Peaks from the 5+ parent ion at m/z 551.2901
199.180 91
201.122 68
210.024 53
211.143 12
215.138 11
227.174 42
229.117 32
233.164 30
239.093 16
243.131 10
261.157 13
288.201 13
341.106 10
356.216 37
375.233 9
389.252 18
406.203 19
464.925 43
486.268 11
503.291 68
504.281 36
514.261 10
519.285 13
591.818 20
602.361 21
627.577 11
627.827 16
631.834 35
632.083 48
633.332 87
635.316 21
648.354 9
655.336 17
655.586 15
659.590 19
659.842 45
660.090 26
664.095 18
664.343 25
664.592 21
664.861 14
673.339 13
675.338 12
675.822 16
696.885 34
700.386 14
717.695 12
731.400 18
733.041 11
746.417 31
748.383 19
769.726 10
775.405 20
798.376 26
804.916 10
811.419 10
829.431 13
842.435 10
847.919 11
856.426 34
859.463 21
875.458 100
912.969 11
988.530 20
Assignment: VESLKEELICLKQNHEQEVNTLR, probability 50%; VESLKEELLCLKQNHEQEVNTLR, probability 50%
The I/L forms fit the peaks equally well.
Matched peaks (top candidate): 503.291: y_4; 201.122: a_2; 356.216: int. ELI; 856.426: y_14++; 229.117: b_2; 798.376: b_7-NH3; 859.463: y_7; 602.361: y_5; 775.405: y_19+++; 748.383: y_12++; 389.252: y_3; 731.400: y_6; 675.822: y_11-NH3++; 288.201: y_2; 675.338: y_11-H2O++; 717.695: b_18+++; 847.919: y_14-NH3++; 912.969: y_15++; 486.268: y_4-NH3; 842.435: y_7-NH3; 804.916: y_13++

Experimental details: The study covers Homo sapiens and Mus musculus. The digestion used trypsin. Mass spectrometer: Q Exactive.